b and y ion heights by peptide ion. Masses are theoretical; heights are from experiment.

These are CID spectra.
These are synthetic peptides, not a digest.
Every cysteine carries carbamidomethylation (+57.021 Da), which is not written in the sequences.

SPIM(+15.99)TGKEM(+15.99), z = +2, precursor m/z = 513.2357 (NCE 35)
166.053; 119 (y1) | 185.092; 112 (b2) | 291.134; 2 (y5²⁺) | 295.096; 60 (y2) | 298.176; 266 (b3) | 364.651; 51 (y6²⁺)
366.191; 12 (b7²⁺) | 421.193; 615 (y7²⁺) | 423.191; 86 (y3) | 430.713; 162 (b8²⁺) | 445.212; 377 (b4) | 469.720; 788 (y8²⁺)
480.212; 631 (y4) | 546.259; 135 (b5) | 581.260; 983 (y5) | 603.281; 45 (b6) | 728.295; 999 (y6) | 731.376; 138 (b7)
841.379; 338 (y7) | 860.418; 173 (b8) | 938.432; 4 (y8)

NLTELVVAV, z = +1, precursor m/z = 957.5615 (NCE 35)
288.192; 1 (y3) | 329.182; 3 (b3) | 387.260; 1 (y4) | 458.225; 17 (b4) | 500.344; 6 (y5) | 571.309; 88 (b5)
629.387; 8 (y6) | 670.377; 516 (b6) | 730.435; 14 (y7) | 769.445; 999 (b7) | 840.483; 947 (b8) | 843.519; 2 (y8)

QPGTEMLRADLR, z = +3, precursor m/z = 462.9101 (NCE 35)
175.119; 85 (y1) | 202.119; 4 (y3²⁺) | 226.119; 14 (b2) | 237.637; 1 (y4²⁺) | 283.140; 2 (b3) | 288.203; 116 (y2)
315.688; 26 (y5²⁺) | 372.230; 41 (y6²⁺) | 384.188; 14 (b4) | 403.230; 21 (y3) | 437.750; 112 (y7²⁺) | 457.232; 999 (b8²⁺)
474.267; 20 (y4) | 502.271; 60 (y8²⁺) | 513.230; 11 (b5) | 550.264; 21 (b10²⁺) | 552.795; 12 (y9²⁺) | 581.306; 138 (y10²⁺)
606.806; 58 (b11²⁺) | 629.832; 24 (y11²⁺) | 630.368; 18 (y5) | 644.271; 15 (b6) | 743.452; 3 (y6) | 757.355; 2 (b7)
874.493; 3 (y7) | 1003.535; 1 (y8) | 1099.520; 1 (b10)

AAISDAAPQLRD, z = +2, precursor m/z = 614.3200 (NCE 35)
256.166; 53 (b3) | 290.146; 144 (y2) | 343.198; 106 (b4) | 350.193; 7 (y6²⁺) | 403.230; 56 (y3) | 443.225; 19 (y8²⁺)
458.225; 168 (b5) | 529.262; 184 (b6) | 531.289; 54 (y4) | 543.283; 697 (y10²⁺) | 547.801; 483 (b11²⁺) | 578.801; 63 (y11²⁺)
600.299; 459 (b7) | 628.341; 999 (y5) | 697.352; 16 (b8) | 699.378; 417 (y6) | 770.416; 289 (y7) | 825.410; 33 (b9)
885.442; 329 (y8) | 938.494; 72 (b10) | 972.474; 304 (y9) | 1085.559; 22 (y10) | 1094.595; 7 (b11) | 1156.596; 1 (y11)

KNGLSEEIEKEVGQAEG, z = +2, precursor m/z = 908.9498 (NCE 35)
276.119; 14 (y3) | 300.167; 4 (b3) | 404.178; 13 (y4) | 409.206; 12 (y8²⁺) | 413.251; 90 (b4) | 436.230; 8 (b8²⁺)
461.199; 53 (y5) | 473.727; 5 (y9²⁺) | 500.283; 48 (b5) | 530.269; 19 (y10²⁺) | 560.267; 45 (y6) | 629.320; 126 (b11²⁺)
629.325; 126 (b6) | 659.312; 15 (y12²⁺) | 678.854; 34 (b12²⁺) | 689.310; 75 (y7) | 707.365; 32 (b13²⁺) | 758.368; 153 (b7)
759.370; 43 (y14²⁺) | 771.394; 187 (b14²⁺) | 787.881; 34 (y15²⁺) | 806.912; 301 (b15²⁺) | 817.405; 202 (y8) | 844.902; 92 (y16²⁺)
871.434; 999 (b16²⁺) | 871.452; 999 (b8) | 946.448; 149 (y9) | 1000.495; 186 (b9) | 1059.532; 117 (y10) | 1128.589; 141 (b10)
1188.574; 108 (y11) | 1257.632; 114 (b11) | 1317.617; 51 (y12) | 1356.701; 285 (b12) | 1404.649; 102 (y13) | 1413.722; 84 (b13)
1517.733; 8 (y14) | 1541.781; 17 (b14) | 1574.754; 55 (y15) | 1612.818; 7 (b15) | 1688.797; 42 (y16)

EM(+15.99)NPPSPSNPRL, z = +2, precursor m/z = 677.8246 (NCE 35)
277.085; 51 (b2) | 288.203; 11 (y2) | 342.195; 3 (y6²⁺) | 385.256; 358 (y3) | 391.128; 96 (b3) | 434.238; 25 (y8²⁺)
482.764; 999 (y9²⁺) | 488.181; 16 (b4) | 499.299; 119 (y4) | 539.786; 188 (y10²⁺) | 585.234; 9 (b5) | 586.331; 39 (y5)
612.277; 74 (b11²⁺) | 613.303; 25 (y11²⁺) | 672.266; 2 (b6) | 683.383; 551 (y6) | 769.319; 4 (b7) | 770.416; 66 (y7)
856.351; 19 (b8) | 867.468; 226 (y8) | 964.521; 385 (y9) | 970.393; 73 (b9) | 1067.446; 4 (b10) | 1078.564; 120 (y10)

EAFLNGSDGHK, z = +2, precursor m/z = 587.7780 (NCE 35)
201.087; 69 (b2) | 272.130; 12 (y5²⁺) | 284.172; 19 (y2) | 300.640; 3 (y6²⁺) | 341.193; 88 (y3) | 348.155; 240 (b3)
357.662; 34 (y7²⁺) | 414.204; 91 (y8²⁺) | 456.220; 65 (y4) | 461.239; 65 (b4) | 487.738; 945 (y9²⁺) | 514.725; 41 (b10²⁺)
523.257; 172 (y10²⁺) | 543.252; 134 (y5) | 575.282; 76 (b5) | 600.274; 572 (y6) | 632.304; 11 (b6) | 714.317; 999 (y7)
719.336; 4 (b7) | 827.401; 500 (y8) | 834.363; 50 (b8) | 891.384; 7 (b9) | 974.469; 174 (y9) | 1028.443; 106 (b10)
1045.506; 4 (y10)

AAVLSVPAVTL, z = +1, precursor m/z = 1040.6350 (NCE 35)
332.218; 6 (y3) | 355.234; 11 (b4) | 403.255; 1 (y4) | 442.266; 10 (b5) | 500.308; 999 (y5) | 541.334; 146 (b6)
599.376; 48 (y6) | 638.387; 4 (b7) | 686.408; 50 (y7) | 709.424; 59 (b8) | 799.492; 42 (y8) | 808.493; 135 (b9)
898.561; 18 (y9) | 909.540; 54 (b10) | 969.598; 1 (y10)

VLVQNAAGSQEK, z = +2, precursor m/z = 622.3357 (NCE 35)
213.160; 260 (b2) | 276.155; 64 (y2) | 310.156; 2 (y6²⁺) | 312.228; 167 (b3) | 404.214; 128 (y3) | 440.287; 128 (b4)
466.725; 159 (y9²⁺) | 491.246; 254 (y4) | 516.259; 999 (y10²⁺) | 548.267; 734 (y5) | 554.330; 145 (b5) | 572.801; 170 (y11²⁺)
619.305; 3 (y6) | 625.367; 6 (b6) | 690.342; 403 (y7) | 696.404; 195 (b7) | 753.425; 98 (b8) | 804.385; 833 (y8)
840.457; 77 (b9) | 932.443; 841 (y9) | 968.516; 77 (b10) | 1031.512; 679 (y10) | 1097.559; 135 (b11) | 1144.596; 14 (y11)

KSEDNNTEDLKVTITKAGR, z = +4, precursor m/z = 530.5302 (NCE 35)
152.092; 2 (y3²⁺) | 173.092; 8 (b3²⁺) | 175.119; 63 (y1) | 178.112; 1 (y5³⁺) | 216.134; 65 (b2) | 216.140; 65 (y4²⁺)
232.140; 51 (y2) | 249.489; 7 (y7³⁺) | 266.664; 125 (y5²⁺) | 282.512; 7 (y8³⁺) | 303.178; 377 (y3) | 323.206; 64 (y6²⁺)
325.210; 25 (y9³⁺) | 344.648; 31 (b6²⁺) | 345.177; 47 (b3) | 362.905; 901 (y10³⁺) | 373.730; 121 (y7²⁺) | 395.172; 85 (b7²⁺)
401.247; 297 (y11³⁺) | 423.264; 478 (y8²⁺) | 425.533; 34 (b11³⁺) | 431.272; 267 (y4) | 444.261; 192 (y12³⁺) | 458.556; 24 (b12³⁺)
460.204; 182 (b4) | 492.239; 95 (b13³⁺) | 529.934; 3 (b14³⁺) | 532.320; 54 (y5) | 543.853; 225 (y10²⁺) | 553.972; 269 (y15³⁺)
563.616; 35 (b15³⁺) | 573.749; 38 (b10²⁺) | 574.247; 85 (b5) | 592.315; 365 (y16³⁺) | 601.367; 542 (y11²⁺) | 606.314; 35 (b16³⁺)
629.993; 169 (b17³⁺) | 635.329; 167 (y17³⁺) | 637.797; 45 (b11²⁺) | 645.404; 152 (y6) | 665.888; 999 (y12²⁺) | 687.331; 44 (b12²⁺)
688.290; 181 (b6) | 716.412; 410 (y13²⁺) | 737.855; 167 (b13²⁺) | 746.452; 216 (y7) | 773.433; 102 (y14²⁺) | 789.337; 84 (b7)
794.397; 134 (b14²⁺) | 830.455; 148 (y15²⁺) | 844.921; 50 (b15²⁺) | 845.520; 177 (y8) | 887.968; 382 (y16²⁺) | 908.968; 13 (b16²⁺)
918.380; 55 (b8) | 952.490; 7 (y17²⁺) | 973.615; 14 (y9) | 1033.407; 171 (b9) | 1086.699; 6 (y10) | 1146.491; 58 (b10)
1201.726; 1 (y11) | 1274.586; 4 (b11) | 1330.769; 2 (y12) | 1373.654; 1 (b12) | 1431.817; 1 (y13) | 1474.702; 2 (b13)

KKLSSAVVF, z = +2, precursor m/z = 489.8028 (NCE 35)
166.086; 148 (y1) | 257.197; 15 (b2) | 265.155; 293 (y2) | 272.676; 1 (b5²⁺) | 308.195; 3 (b6²⁺) | 364.223; 8 (y3)
407.263; 999 (b8²⁺) | 435.260; 4 (y4) | 457.313; 33 (b4) | 522.292; 4 (y5) | 544.345; 21 (b5) | 609.324; 8 (y6)
615.382; 79 (b6) | 714.451; 851 (b7) | 722.408; 10 (y7) | 813.519; 447 (b8) | 850.503; 37 (y8)